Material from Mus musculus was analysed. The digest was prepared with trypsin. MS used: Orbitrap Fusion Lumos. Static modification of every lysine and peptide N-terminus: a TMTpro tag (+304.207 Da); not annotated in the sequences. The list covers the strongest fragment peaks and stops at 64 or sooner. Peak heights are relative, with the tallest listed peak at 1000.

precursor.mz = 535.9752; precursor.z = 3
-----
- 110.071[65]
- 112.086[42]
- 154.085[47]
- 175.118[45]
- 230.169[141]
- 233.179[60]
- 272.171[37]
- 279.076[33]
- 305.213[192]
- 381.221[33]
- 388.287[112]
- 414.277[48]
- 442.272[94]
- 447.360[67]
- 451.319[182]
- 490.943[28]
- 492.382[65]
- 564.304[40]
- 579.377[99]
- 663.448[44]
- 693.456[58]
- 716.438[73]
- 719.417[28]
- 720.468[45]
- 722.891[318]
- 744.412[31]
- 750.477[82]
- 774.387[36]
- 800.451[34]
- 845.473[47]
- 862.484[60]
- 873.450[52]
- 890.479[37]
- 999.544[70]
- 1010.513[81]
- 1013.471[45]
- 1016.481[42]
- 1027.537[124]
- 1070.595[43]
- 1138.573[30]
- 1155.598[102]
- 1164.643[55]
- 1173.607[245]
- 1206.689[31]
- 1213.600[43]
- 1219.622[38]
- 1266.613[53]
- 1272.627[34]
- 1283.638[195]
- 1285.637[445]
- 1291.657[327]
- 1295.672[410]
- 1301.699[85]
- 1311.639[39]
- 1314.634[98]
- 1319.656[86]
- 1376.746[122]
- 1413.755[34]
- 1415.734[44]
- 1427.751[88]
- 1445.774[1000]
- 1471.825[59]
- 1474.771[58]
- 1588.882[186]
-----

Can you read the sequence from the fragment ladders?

Given a precursor m/z of 535.9752 and a charge of 3+, the neutral mass equals 1604.904 Da.

Beginning at water plus a proton (19.018), read the y ions from the C-terminus:
y1 451.319: +432.301 = K(+304.21)
y2 579.377: +128.058 = Q
y3 716.438: +137.061 = H
y4 845.473: +129.035 = E
y6 1164.643: +319.170 = perhaps R + Y (order unknown)
Delta mass, final y ion to intact peptide (MH+): 441.27 = H with the terminal +304.21

b-ion ladder, read starting at the N-terminus, from a single proton (1.007):
b1 442.272: +441.265 = H with the terminal +304.21
b? 890.479: +448.207 = residues not identified by this step
b? 1027.537: +137.058 = H
b? 1155.598: +128.061 = Q
Gap from the last b ion to MH+ - H2O: 432.30 = K(+304.21)

That gives H<gap 319.170>EHQK; these steps do not settle the rest.

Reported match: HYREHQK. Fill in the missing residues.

319.170 Da is YR, whose residues add up to 319.164.
The peptide's calculated mass is 1604.903 Da.

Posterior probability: 0.99
Fragment assignments: imm. H (110.07) | imm. R-NH3 (112.09) | cleaved tag (305.21) | b3^2 (381.22) | a1 (414.28) | b1 (442.27) | y1 (451.32) | y2 (579.38) | y3 (716.44) | b3-NH3 (744.41) | y4 (845.47) | a4 (862.48) | b4-NH3 (873.45) | b4 (890.48) | a5 (999.54) | b5-NH3 (1010.51) | b5 (1027.54) | b6-NH3 (1138.57) | b6 (1155.60) | y6 (1164.64)